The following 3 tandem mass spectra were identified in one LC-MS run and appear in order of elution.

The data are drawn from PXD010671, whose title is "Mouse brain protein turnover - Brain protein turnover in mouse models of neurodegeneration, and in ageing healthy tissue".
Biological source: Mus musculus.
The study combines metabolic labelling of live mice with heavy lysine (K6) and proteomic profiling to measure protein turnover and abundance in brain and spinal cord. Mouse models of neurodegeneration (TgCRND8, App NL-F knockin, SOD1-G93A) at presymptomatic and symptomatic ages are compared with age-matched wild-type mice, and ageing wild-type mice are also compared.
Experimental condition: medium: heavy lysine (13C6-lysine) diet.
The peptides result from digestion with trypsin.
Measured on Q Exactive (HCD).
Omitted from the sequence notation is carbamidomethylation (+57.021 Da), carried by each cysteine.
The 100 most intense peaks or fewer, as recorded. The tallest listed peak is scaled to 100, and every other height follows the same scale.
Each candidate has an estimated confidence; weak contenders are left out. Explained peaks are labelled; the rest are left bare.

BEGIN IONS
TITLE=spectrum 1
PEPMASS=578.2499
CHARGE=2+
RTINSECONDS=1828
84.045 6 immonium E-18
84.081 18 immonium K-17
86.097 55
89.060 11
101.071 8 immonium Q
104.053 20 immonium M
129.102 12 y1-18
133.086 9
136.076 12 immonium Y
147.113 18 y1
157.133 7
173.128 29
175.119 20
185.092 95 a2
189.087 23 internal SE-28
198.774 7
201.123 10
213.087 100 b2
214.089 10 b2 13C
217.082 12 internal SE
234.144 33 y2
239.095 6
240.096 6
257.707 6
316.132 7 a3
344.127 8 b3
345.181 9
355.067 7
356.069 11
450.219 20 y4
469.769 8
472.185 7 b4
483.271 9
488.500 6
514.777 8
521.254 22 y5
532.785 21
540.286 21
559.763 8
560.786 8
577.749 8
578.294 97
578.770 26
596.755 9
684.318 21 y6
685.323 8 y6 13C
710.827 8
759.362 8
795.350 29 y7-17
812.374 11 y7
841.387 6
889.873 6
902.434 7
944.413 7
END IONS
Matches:
1. [+26.0157]-DAMQYASESK, probability 85%
Modified residues: an acetaldehyde adduct on the N-terminus; Precursor mass error: -5.3 ppm; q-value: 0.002

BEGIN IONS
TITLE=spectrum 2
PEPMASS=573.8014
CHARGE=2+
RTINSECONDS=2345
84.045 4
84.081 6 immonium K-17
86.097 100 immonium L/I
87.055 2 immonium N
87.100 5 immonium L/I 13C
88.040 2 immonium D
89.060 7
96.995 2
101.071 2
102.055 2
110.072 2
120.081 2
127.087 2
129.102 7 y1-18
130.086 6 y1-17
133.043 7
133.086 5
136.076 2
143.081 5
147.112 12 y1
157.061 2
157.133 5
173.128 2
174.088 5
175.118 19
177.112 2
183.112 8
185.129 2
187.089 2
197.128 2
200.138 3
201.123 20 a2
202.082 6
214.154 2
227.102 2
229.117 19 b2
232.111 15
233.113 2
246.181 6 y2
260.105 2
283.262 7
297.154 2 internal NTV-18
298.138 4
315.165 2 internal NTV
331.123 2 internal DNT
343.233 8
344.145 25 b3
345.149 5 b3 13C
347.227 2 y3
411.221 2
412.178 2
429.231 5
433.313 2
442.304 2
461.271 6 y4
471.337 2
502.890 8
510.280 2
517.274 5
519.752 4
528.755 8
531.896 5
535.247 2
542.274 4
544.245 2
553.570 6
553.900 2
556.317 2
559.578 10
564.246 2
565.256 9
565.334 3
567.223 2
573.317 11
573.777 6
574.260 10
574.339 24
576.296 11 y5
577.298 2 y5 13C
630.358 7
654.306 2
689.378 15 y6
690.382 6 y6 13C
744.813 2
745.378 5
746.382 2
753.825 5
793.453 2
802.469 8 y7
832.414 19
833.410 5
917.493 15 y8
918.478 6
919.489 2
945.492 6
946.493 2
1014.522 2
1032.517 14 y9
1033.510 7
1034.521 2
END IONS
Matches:
1. IDDLIDNTVK as its M+1 isotope, probability 90%
Modified residues: none; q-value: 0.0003

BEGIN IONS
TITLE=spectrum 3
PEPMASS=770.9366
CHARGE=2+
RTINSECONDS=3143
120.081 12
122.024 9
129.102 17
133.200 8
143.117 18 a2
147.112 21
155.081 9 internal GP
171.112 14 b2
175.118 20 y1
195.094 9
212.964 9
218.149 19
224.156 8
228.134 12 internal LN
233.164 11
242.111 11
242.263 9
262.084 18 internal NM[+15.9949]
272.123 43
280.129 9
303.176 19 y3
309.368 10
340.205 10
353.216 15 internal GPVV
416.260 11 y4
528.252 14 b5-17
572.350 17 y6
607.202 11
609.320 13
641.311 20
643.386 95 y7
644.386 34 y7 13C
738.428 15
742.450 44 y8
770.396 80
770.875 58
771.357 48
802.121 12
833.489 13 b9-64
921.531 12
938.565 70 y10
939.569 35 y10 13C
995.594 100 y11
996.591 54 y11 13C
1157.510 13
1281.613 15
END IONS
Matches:
1. IGLNM[+15.9949]GPVVAGVIGAR as its M+1 isotope, probability 95%
Modified residues: oxidation on M5; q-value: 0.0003